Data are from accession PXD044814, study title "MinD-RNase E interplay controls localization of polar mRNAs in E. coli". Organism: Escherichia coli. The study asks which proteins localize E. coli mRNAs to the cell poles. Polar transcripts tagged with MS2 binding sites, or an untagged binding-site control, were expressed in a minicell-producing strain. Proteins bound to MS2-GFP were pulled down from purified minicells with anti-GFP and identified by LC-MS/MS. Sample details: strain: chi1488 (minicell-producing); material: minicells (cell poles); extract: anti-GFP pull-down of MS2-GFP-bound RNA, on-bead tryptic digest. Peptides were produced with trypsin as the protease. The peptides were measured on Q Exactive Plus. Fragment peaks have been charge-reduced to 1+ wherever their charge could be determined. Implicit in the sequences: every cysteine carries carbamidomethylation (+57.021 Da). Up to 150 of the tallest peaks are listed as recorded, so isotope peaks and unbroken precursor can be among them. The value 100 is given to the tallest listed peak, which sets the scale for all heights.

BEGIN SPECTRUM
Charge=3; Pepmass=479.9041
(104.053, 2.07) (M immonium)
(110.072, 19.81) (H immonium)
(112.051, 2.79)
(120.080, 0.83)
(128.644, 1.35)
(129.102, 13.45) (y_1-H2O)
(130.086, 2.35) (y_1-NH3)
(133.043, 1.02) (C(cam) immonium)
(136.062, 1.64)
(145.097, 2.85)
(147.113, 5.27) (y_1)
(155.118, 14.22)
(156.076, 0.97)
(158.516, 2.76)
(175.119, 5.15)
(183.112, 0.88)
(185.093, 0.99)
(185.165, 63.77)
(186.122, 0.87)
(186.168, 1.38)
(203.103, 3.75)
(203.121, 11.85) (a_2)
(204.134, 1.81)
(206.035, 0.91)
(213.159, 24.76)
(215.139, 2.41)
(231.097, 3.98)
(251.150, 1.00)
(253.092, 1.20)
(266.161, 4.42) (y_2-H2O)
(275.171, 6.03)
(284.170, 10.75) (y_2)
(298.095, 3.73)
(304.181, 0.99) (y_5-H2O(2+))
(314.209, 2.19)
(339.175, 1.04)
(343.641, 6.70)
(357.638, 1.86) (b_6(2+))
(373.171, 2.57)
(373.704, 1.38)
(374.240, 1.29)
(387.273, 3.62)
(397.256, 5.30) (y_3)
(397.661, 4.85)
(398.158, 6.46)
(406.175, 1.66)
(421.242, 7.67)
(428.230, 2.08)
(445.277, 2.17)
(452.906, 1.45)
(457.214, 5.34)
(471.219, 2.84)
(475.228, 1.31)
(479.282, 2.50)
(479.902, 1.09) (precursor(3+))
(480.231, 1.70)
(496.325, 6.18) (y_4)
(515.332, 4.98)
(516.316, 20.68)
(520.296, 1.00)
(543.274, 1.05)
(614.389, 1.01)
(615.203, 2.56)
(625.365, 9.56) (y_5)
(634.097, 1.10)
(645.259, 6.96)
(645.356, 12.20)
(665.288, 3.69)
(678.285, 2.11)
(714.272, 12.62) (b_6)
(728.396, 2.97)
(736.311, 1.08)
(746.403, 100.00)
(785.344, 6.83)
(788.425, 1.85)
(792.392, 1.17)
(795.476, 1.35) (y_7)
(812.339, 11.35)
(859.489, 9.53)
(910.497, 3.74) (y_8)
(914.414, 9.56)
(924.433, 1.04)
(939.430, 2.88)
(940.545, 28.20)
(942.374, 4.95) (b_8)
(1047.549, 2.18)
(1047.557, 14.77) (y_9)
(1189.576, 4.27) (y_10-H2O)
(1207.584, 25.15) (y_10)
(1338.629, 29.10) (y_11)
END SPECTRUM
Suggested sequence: VMCHDAVEVLHK
Assignment confidence: almost certain
Modifications: only the fixed ones
Monoisotopic mass: 1436.6904 Da
Matched intensity: 30%
Bonds covered: 11 of 11
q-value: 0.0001
Residues the ladder does not order: none